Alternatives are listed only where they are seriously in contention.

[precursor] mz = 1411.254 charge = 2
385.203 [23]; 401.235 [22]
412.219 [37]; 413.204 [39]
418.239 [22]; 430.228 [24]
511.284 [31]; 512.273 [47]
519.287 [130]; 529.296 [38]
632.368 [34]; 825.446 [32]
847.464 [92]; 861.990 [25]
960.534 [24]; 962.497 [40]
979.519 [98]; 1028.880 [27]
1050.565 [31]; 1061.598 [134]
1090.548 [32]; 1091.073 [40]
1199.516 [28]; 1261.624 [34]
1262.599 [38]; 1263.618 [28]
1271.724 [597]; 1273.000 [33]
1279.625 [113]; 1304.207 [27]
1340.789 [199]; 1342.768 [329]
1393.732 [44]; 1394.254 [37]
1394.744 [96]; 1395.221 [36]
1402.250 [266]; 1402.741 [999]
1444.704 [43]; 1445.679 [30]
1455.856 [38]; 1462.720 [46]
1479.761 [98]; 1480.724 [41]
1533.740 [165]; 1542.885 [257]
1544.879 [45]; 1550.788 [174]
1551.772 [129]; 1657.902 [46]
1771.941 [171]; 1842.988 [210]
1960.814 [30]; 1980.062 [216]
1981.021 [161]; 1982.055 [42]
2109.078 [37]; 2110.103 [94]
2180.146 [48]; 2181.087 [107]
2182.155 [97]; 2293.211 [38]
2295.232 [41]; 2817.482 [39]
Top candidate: QSTLVIAEHANDSLAPITLNTITAATR
Conf.: 99%
Modifications: none; Share of listed intensity explained: 75%; Protein: Electron transfer flavoprotein subunit alpha, mitochondrial (ETFA, P13804); Location: 20-46; Residues whose order the peaks leave open: Q1-L4, P16-I17, N20-T21, A24-R27
Peak labels: b_4-H2O 412.219, b_4-NH3 413.204, y_4 418.239, b_4 430.228, b_5-H2O 511.284, b_5-NH3 512.273, y_5 519.287, b_5 529.296, y_6 632.368, b_8-NH3 825.446, y_8 847.464, y_9 960.534, b_9-NH3 962.497, b_9 979.519, b_10 1050.565, y_10 1061.598, y_21²⁺ 1090.548, b_12-H2O 1261.624, b_12-NH3 1262.599, y_12 1271.724, b_12 1279.625, y_13 1342.768, precursor-H2O²⁺ 1402.250, precursor-NH3²⁺ 1402.741, y_14 1455.856, b_14-NH3 1462.720, b_14 1479.761, b_15-NH3 1533.740, y_15 1542.885, b_15 1550.788, y_16 1657.902, y_17 1771.941, y_18 1842.988, y_19 1980.062, y_20 2109.078, y_21 2180.146, y_22 2293.211

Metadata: Origin (species): Homo sapiens. Sample details: strain: K562; treatment: none (nuclear proteome); extract: nuclear extract, FASP digest; method: label-free, SAX fractionation; fraction: SAX pH 8. Precursor fragmentation: HCD.